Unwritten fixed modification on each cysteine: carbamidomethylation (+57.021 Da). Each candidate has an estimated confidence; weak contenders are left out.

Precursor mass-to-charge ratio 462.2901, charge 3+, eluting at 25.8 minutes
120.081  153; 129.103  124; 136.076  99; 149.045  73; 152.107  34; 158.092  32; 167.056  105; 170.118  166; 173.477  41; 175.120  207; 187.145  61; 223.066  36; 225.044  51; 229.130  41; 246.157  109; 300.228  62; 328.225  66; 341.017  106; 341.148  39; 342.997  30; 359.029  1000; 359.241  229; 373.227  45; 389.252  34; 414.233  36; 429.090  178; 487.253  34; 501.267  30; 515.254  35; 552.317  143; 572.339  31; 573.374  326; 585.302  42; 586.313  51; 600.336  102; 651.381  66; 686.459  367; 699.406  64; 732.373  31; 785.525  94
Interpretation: LKGDSVVLK(hib)IAR [0.90]
Chemical formula: C62H113N17O18
Calculated monoisotopic mass: 1383.8449 Da
Error: +2.5 ppm
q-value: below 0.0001
Protein: Immunoglobulin superfamily member 8 (Igsf8, Q8R366)
Location: 103-114
Observed mass: 1383.848 Da
Order not shown by the fragments: L1-K2, G3-D4
Peak assignments:
- 158.092: y1-NH3
- 175.120: y1
- 229.130: y2-NH3
- 246.157: y2
- 359.241: y3
- 414.233: b4
- 501.267: b5
- 572.339: y10^2
- 573.374: y4
- 600.336: b6
- 686.459: y5
- 699.406: b7
- 785.525: y6

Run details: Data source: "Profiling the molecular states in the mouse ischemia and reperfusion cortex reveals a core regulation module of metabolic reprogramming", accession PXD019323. Taxon: Mus musculus. Peptides were generated by digestion with trypsin. Precursors were fragmented using HCD; instrument: Q Exactive Plus.